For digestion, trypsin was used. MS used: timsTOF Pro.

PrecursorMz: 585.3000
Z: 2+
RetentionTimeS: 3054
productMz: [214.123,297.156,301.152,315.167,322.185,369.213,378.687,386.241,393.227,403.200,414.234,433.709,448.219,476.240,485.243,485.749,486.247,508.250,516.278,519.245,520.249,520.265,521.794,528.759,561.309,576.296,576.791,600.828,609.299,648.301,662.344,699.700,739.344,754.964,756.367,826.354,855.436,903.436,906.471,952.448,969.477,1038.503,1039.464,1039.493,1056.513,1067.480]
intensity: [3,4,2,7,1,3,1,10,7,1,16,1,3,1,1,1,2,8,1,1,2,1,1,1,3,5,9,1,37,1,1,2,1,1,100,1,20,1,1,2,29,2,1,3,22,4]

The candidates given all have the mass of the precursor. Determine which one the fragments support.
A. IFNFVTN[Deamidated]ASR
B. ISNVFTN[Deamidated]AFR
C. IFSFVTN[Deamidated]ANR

Choice B (ISNVFTN[Deamidated]AFR).

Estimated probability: 0.99
Matched peaks: {"322.185": "y2", "393.227": "y3", "508.250": "y4", "609.299": "y5", "756.367": "y6", "378.687": "y6++", "855.436": "y7", "969.477": "y8", "485.243": "y8++", "1056.513": "y9", "528.759": "y9++", "315.167": "b3", "414.234": "b4", "561.309": "b5", "662.344": "b6", "739.344": "y6-NH3", "952.448": "y8-NH3", "476.240": "y8-H2O++", "1038.503": "y9-H2O", "1039.493": "y9-NH3", "520.249": "y9-NH3++", "297.156": "b3-H2O", "386.241": "a4", "576.296": "parent-H2O++", "576.791": "parent-NH3++", "301.152": "internal SNV", "448.219": "internal SNVF"}